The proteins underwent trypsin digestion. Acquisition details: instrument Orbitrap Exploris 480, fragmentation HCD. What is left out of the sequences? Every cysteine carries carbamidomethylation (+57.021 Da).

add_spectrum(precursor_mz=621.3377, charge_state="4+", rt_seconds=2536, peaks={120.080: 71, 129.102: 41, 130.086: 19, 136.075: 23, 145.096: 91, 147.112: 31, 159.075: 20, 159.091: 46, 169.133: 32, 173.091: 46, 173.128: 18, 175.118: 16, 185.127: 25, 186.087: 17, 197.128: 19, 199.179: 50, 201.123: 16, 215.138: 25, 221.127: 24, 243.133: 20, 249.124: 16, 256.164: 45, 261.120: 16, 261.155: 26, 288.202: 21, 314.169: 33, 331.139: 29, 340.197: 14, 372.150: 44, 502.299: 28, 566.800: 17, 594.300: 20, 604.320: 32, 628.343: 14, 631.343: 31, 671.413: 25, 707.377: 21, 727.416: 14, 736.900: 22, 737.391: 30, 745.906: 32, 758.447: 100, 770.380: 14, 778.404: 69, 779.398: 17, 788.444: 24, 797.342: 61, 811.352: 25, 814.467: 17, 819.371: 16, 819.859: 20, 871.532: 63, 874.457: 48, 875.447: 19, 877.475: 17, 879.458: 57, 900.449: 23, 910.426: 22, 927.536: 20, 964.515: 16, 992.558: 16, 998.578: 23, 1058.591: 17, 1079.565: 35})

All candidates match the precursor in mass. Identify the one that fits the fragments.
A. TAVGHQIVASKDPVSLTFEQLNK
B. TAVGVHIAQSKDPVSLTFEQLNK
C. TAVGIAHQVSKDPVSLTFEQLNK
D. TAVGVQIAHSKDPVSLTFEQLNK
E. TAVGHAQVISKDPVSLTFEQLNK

A. The number of matched b and y ions is 16 for A, 14 for B, 14 for C, 14 for D and 14 for E.

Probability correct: 99%
Matched peaks:
120.08 immonium F
129.10 y1-H2O
130.09 y1-NH3
145.10 a2
147.11 y1
173.09 b2
261.16 y2
502.30 y4
594.30 b6
604.32 b12 2+
631.34 y5
707.38 b7
736.90 b15-H2O 2+
737.39 b15-NH3 2+
745.91 b15 2+
778.40 y6
779.40 b22 3+
788.44 b8-H2O
877.48 b9
879.46 y7
964.52 b10
992.56 y8
1079.57 y9